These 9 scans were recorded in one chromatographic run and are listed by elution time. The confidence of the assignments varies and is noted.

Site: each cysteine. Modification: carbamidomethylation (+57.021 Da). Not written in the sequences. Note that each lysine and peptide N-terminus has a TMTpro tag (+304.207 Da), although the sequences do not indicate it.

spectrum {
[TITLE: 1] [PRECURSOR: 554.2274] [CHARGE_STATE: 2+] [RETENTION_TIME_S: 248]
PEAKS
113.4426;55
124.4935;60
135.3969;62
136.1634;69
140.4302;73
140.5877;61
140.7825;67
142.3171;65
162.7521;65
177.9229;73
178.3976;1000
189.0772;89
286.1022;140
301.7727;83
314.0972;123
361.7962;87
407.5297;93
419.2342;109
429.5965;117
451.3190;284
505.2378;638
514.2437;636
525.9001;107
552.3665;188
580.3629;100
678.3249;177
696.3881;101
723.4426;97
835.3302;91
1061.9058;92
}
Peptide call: unidentified

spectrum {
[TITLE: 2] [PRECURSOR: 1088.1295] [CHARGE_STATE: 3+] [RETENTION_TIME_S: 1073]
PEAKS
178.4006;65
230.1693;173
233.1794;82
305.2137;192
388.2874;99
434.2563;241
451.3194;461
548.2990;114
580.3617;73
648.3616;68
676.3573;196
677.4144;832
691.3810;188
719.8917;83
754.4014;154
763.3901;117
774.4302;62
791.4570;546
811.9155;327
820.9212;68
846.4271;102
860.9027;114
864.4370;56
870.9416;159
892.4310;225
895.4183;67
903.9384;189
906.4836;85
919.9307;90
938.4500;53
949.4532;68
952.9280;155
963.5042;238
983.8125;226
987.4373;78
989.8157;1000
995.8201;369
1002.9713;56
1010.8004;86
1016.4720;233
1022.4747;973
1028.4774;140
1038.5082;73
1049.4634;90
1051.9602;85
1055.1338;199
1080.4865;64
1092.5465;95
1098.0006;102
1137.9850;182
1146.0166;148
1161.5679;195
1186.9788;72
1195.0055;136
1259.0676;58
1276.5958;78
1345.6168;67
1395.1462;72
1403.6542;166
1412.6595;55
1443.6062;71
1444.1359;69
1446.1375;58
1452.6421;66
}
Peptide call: no confident match

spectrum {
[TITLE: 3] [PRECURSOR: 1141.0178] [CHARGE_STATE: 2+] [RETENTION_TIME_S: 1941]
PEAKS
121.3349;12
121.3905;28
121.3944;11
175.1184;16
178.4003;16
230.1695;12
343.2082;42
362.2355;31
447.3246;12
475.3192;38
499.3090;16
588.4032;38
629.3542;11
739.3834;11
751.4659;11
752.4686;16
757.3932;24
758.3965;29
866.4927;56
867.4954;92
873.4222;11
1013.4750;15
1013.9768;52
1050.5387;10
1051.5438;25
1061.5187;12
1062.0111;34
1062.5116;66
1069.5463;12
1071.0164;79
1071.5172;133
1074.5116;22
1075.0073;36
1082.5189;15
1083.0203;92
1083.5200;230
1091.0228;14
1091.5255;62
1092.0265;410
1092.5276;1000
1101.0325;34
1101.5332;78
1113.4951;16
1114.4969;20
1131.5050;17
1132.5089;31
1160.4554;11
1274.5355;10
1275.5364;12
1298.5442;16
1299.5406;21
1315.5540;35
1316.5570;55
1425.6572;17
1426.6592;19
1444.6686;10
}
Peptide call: no reliable match

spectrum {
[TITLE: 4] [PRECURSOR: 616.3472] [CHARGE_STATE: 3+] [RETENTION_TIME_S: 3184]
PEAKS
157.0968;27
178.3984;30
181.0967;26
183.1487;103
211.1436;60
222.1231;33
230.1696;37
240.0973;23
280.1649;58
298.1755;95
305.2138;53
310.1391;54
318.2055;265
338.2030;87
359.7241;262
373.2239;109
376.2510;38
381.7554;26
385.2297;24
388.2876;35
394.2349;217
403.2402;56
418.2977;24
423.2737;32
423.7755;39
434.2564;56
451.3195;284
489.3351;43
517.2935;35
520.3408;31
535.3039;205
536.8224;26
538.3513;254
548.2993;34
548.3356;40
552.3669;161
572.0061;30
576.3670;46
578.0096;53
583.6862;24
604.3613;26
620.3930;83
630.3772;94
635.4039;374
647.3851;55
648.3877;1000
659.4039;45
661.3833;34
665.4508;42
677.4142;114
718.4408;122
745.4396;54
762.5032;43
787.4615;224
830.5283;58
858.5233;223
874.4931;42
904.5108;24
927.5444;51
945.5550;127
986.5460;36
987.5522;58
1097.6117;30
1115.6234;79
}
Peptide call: AQQLLSS(+79.97)GNLK
Match probability: 40%
Close rivals: AQQLLS(+79.97)SGNLK (10%); another sequence or form (50%)
Interpreted peaks for the leading candidate:
m/z 451.32: y1
m/z 359.72: y4-NH3++
m/z 858.52: b5
m/z 945.56: b6
m/z 718.44: y4-NH3
m/z 830.53: a5
m/z 745.44: b4
m/z 927.54: b6-H2O
m/z 376.25: b1
m/z 604.36: a3
m/z 583.69: p-H3PO4+++

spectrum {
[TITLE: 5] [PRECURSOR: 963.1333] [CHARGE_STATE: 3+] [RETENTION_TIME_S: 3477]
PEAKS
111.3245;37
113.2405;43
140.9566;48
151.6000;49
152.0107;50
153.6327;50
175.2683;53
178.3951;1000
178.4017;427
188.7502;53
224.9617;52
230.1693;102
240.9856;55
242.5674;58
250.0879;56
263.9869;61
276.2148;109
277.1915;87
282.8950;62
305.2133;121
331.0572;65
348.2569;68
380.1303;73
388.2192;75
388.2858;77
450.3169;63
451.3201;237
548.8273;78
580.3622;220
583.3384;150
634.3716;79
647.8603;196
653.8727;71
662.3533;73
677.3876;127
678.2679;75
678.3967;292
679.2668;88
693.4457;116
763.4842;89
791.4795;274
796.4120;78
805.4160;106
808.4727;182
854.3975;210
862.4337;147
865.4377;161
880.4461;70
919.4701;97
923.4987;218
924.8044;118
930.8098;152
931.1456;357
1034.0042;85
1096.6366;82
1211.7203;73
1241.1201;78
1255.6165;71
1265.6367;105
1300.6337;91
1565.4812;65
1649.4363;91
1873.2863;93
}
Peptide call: not identified

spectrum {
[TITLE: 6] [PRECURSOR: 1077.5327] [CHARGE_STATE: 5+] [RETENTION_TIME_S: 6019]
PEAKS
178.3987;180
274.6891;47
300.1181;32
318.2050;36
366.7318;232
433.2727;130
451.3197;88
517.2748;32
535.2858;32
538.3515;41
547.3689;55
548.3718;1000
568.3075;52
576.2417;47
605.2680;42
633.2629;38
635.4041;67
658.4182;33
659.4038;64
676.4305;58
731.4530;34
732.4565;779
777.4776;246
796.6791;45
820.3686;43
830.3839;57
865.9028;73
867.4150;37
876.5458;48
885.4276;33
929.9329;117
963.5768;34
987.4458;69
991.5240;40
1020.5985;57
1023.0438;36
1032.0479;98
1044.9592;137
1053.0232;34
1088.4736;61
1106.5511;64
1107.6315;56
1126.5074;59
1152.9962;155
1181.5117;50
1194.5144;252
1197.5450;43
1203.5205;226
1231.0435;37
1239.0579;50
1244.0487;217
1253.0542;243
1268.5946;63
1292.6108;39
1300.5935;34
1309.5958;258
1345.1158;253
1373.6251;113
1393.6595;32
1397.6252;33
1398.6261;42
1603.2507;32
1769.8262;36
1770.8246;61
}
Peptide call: no peptide assigned

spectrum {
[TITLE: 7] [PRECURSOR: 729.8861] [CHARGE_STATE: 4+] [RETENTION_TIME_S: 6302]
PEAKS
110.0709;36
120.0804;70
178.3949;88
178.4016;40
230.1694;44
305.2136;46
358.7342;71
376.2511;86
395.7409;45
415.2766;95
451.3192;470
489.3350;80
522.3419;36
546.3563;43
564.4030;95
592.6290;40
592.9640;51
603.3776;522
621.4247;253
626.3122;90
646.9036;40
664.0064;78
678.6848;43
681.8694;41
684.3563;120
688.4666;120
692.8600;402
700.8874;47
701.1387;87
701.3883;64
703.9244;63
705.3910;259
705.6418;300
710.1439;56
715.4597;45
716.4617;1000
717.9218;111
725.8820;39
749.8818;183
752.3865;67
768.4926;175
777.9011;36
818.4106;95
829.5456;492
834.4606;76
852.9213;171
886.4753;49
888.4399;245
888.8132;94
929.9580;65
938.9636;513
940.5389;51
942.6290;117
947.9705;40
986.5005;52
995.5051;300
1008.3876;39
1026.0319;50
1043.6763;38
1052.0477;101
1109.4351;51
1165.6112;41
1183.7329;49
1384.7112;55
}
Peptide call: AINILLEGNSDTTSWETVGCK
Match probability: 90%
Close rivals: none
Monoisotopic mass: 2915.5196 Da | Source protein: Ubiquitin-associated protein 2 (UBAP2, Q5T6F2) | Organism: Homo sapiens | Stretches of unproven order: E7-C20
Interpreted peaks:
m/z 716.46: b4
m/z 603.38: b3
m/z 829.55: b5
m/z 451.32: y1
m/z 688.47: a4
m/z 942.63: b6
m/z 376.25: b1
m/z 489.34: b2
m/z 305.21: tag ion

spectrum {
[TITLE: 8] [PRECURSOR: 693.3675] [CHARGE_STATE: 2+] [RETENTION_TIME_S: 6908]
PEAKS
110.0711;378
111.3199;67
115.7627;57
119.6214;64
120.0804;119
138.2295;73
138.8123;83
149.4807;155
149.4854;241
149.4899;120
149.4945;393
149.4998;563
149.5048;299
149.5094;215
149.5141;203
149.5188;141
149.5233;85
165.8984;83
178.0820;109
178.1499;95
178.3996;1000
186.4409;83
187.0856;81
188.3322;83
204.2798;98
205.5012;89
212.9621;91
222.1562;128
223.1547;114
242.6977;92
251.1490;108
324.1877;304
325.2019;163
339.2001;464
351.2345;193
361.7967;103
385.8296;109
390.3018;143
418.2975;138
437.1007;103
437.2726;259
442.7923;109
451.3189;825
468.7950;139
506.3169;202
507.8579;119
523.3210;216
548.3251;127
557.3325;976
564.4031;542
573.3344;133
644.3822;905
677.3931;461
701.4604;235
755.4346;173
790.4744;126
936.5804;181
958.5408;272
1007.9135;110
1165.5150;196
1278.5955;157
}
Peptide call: unassigned

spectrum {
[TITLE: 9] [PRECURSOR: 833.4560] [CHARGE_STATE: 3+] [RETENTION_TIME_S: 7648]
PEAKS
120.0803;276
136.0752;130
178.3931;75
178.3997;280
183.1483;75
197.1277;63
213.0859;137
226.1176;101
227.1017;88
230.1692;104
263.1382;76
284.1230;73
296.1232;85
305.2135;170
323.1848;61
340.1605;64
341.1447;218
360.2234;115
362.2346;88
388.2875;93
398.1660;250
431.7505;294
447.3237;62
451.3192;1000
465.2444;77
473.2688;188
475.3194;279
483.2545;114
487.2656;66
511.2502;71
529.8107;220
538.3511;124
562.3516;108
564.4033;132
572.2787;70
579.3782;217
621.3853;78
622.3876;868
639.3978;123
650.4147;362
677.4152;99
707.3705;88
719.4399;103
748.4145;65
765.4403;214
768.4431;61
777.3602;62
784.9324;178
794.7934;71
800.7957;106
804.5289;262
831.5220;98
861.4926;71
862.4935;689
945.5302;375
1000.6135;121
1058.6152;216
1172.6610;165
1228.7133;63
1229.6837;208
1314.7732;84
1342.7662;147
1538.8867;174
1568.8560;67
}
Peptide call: unassigned

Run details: organism=Homo sapiens. The digest was prepared with trypsin. Setup: Orbitrap Fusion Lumos, HCD.